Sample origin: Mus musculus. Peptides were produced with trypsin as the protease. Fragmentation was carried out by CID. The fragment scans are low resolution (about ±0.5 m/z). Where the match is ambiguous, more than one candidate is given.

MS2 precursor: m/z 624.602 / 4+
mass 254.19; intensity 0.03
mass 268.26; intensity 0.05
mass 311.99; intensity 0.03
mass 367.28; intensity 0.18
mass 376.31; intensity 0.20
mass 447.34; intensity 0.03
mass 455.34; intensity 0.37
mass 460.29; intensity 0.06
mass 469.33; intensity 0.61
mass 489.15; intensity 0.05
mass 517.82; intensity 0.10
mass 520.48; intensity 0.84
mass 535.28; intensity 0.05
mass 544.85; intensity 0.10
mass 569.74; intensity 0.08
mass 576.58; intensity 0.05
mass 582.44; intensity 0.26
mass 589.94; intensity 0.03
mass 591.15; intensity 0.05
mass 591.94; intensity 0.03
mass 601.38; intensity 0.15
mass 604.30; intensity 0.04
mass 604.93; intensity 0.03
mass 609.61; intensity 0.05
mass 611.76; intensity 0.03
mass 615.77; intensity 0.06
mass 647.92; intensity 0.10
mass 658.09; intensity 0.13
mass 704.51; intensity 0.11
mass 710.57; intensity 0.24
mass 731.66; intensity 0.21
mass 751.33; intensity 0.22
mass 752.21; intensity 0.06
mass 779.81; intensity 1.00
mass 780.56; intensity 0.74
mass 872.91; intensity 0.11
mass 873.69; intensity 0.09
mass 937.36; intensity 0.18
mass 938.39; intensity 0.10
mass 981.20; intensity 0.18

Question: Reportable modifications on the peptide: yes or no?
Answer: Yes (a TMT 6/10/11-plex tag on the N-terminus and a TMT 6/10/11-plex tag on K17).

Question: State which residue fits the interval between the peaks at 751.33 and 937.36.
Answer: The interval measures 186.03 and matches tryptophan (W), residue mass 186.08.

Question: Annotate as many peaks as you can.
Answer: 376.31 [y1 +K(tmt)], 489.15 [y2 +L], 544.85 [y7²⁺], 601.38 [y8²⁺ +I], 658.09 [y9²⁺ +L], 731.66 [y10²⁺ +F], 779.81 [y11²⁺ +P], 520.48 [y11³⁺], 872.91 [y12²⁺ +W], 981.20 [y14²⁺ +SE], 710.57 [y16³⁺ +PA], 367.28 [b1 +(tmt)-H], 535.28 [b3 +PA], 268.26 [b3²⁺], 751.33 [b5 +SE], 937.36 [b6 +W], 469.33 [b6²⁺], 517.82 [b7²⁺ +P], 591.15 [b8²⁺ +F], 647.92 [b9²⁺ +L], 704.51 [b10²⁺ +I], 604.30 [b4-H2O], 582.44 [b8-H2O²⁺ or y12³⁺], 752.21 [b5 isotope], 938.39 [b6 isotope]

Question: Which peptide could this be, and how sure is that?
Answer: (tmt)-HPASEWPFLIISDHFLK(tmt) (confident, 99%)